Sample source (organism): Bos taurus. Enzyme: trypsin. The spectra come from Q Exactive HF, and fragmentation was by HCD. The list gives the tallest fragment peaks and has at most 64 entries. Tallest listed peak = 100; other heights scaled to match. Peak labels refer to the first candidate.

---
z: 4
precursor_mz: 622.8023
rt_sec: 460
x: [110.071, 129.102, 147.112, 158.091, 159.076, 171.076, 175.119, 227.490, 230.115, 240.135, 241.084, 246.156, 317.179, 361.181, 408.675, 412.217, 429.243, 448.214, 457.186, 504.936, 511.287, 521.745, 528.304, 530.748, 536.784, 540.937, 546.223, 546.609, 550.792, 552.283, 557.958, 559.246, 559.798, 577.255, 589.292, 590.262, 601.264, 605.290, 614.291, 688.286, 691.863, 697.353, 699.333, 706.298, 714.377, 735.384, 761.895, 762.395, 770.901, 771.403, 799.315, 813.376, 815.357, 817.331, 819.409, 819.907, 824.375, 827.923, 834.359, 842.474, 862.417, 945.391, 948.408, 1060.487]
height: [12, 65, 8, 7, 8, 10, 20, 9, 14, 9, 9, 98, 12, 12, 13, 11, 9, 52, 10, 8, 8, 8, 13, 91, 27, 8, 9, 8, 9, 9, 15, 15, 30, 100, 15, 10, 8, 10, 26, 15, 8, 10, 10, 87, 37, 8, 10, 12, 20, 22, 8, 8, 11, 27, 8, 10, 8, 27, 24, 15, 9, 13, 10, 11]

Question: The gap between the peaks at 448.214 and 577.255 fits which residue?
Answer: gap=129.041; residue=glutamate (E); residue mass=129.043

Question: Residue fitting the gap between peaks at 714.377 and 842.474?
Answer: Here the gap is 128.097, a match for lysine (K) with its residue mass of 128.095.

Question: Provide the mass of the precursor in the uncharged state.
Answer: Neutral mass = 4 × (m/z − 1.00728) = 2487.180 Da.

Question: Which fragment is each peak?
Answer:
mz,ion
158.09,y(1)-NH3
159.08,internal-SA
175.12,y(1)
230.12,internal-TQ
246.16,y(2)
361.18,y(3)
408.68,y(7)-H2O(2+)
412.22,b(4)-NH3
429.24,b(4)
448.21,y(4)
511.29,b(5)-NH3
552.28,b(16)(3+)
559.25,y(5)-H2O
577.26,y(5)
688.29,y(6)-H2O
691.86,b(13)(2+)
697.35,b(7)-NH3
706.30,y(6)
714.38,b(7)
735.38,b(14)(2+)
761.90,b(15)-H2O(2+)
762.40,b(15)-NH3(2+)
770.90,b(15)(2+)
771.40,b(15)(2+)+i
815.36,y(15)-NH3(2+)
817.33,y(7)-NH3
819.41,b(16)-NH3(2+)
819.91,b(16)-NH3(2+)+i
827.92,b(16)(2+)
834.36,y(7)
842.47,b(8)
948.41,y(8)

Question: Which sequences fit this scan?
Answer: KATQVGEKPAKDESANQEESDAR [99%]

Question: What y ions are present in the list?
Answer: y1, y2, y3, y4, y5, y6, y7 and y8.

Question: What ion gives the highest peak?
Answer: The ion y(5) accounts for m/z 577.255: the last 5 residues (ESDAR), charge 1+.

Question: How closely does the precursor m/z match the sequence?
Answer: Calculated m/z: 622.8032; error: -1.5 ppm.

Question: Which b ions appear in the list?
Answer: b4, b7, b8, b13, b14, b15 and b16.